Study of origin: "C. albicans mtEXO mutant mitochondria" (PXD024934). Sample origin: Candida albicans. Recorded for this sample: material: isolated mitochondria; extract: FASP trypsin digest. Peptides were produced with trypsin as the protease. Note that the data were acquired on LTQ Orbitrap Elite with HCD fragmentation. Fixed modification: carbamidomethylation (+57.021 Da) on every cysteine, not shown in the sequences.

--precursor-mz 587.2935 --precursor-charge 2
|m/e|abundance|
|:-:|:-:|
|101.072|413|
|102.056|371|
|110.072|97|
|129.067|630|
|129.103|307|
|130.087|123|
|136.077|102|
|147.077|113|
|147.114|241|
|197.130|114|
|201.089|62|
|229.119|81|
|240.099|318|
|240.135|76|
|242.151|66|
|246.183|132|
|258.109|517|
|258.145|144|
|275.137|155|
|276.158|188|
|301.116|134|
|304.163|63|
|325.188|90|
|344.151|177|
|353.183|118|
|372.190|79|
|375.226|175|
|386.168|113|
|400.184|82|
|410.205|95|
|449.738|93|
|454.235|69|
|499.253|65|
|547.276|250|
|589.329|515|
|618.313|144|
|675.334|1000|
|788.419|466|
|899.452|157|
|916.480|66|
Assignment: GAEQLGAGDVEK, firm
Modified residues: none; Chemical formula: C48H80N14O20; Precursor error: +4.4 ppm; Explained intensity: 75%; Backbone bonds with an ion: 9 of 11; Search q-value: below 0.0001; Stretches of unproven order: G1-A2, G8-D9
Fragment matches: 101.072 a2; 102.056 imm(E); 129.067 b2; 129.103 y1-18; 130.087 y1-17; 147.114 y1; 201.089 int. AE; 229.119 int. VE; 240.099 b3-18; 242.151 int. QL; 258.109 b3; 258.145 y2-18; 276.158 y2; 301.116 int. GAGD; 375.226 y3; 386.168 b4; 449.738 y9-18^2+; 499.253 b5; 547.276 y5; 618.313 y6; 675.334 y7; 788.419 y8; 899.452 y9-17; 916.480 y9